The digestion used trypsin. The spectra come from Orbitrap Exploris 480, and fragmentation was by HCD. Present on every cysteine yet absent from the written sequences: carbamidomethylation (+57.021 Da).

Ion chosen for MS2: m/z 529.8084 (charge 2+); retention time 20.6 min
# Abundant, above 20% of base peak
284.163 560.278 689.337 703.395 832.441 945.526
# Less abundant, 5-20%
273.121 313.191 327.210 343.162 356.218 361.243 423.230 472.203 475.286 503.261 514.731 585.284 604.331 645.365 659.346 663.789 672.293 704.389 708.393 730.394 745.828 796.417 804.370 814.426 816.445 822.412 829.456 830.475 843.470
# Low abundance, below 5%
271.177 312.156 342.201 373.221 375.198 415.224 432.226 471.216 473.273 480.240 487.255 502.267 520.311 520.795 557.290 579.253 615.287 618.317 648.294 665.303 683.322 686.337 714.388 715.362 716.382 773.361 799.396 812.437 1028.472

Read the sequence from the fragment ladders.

From precursor m/z 529.8084 and charge 2+, the neutral mass comes to 1057.602 Da.

y series, read from the C-terminus, beginning at water plus a proton (19.018):
y(n) 361.243: +342.225 = a gap, not read here
y(n) 475.286: +114.043 = N
y(n) 604.331: +129.045 = E
y(n) 703.395: +99.064 = V
y(n) 832.441: +129.046 = E
y(n) 945.526: +113.085 = L/I
MH+ minus the last y ion: 113.08 = L/I

Combined: LLEVEN<342.225>. These steps give only the mass of each gap. Read L as L or I.

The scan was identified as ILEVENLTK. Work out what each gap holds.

The gap of 342.225 is LTK, calculated 342.227.
Its calculated mass is 1057.602 Da, and the precursor gives 1057.602.

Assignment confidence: 99%
Ion assignments: y7 = 832.441 | y8 = 945.526 | y6 = 703.395 | y7-H2O = 814.426 | y5 = 604.331 | y4 = 475.286 | internal-VEN = 343.162 | b3 = 356.218 | y3 = 361.243 | internal-EVEN = 472.203 | precursor-H2O++ = 520.795 | y8++ = 473.273 | internal-LEV = 342.201